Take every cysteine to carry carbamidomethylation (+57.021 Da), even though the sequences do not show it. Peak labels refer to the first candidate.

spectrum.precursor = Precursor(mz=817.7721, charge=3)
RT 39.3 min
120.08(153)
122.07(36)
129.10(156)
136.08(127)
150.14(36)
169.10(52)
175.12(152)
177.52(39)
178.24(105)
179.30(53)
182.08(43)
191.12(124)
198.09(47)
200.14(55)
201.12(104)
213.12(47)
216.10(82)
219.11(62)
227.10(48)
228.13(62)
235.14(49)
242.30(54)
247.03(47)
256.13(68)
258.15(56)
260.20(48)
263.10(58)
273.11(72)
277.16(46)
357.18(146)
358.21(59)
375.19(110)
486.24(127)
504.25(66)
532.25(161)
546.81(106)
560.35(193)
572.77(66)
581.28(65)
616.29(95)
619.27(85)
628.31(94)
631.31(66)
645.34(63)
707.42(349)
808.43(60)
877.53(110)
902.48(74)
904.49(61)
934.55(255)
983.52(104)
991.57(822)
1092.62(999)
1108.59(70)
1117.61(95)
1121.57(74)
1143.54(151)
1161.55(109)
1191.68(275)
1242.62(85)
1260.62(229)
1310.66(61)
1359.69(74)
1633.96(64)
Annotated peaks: 175.12 is y1 +R, 560.35 is y5, 707.42 is y6 +F, 877.53 is y8 +GI, 934.55 is y9 +G, 991.57 is y10 +G, 1092.62 is y11 +T, 546.81 is y11(2+), 1191.68 is y12 +V, 219.11 is b2 +AF, 532.25 is b5 +QNA, 645.34 is b6 +L, 902.48 is b8 +KE, 1161.55 is b11 +GDS, 581.28 is b11(2+), 1260.62 is b12 +V, 1359.69 is b13 +V, 1108.59 is y22-17(2+), 628.31 is b6-17, 1143.54 is b11-18, 572.77 is b11-17(2+), 1242.62 is b12-18, 191.12 is a2, 198.09 is int. TGG-18, 201.12 is int. VT, 216.10 is int. TGG, 228.13 is int. GGI, 258.15 is int. KE, 120.08 is immonium F
Proposed sequence: AFQNALKEGDSVVTGGGIFGTVKR [0.99]
Calculated mass: 2450.2918 Da
Matched intensity: 67%
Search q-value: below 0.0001
Protein match: Sec translocon accessory complex subunit YajC (yajC, A0A1P8JK14)
Species: Prevotella intermedia
Measured neutral mass: 2450.294 Da
Order not fixed by the main ion series: A1-F2, Q3-A5, K7-E8, G9-S11, G17-I18, G20-K23

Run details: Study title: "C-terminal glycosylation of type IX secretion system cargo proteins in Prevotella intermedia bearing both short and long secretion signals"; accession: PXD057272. The sample analysed here came from Prevotella intermedia ATCC 25611 = DSM 20706. Proteins were digested with trypsin. MS instrument: Orbitrap Fusion Lumos.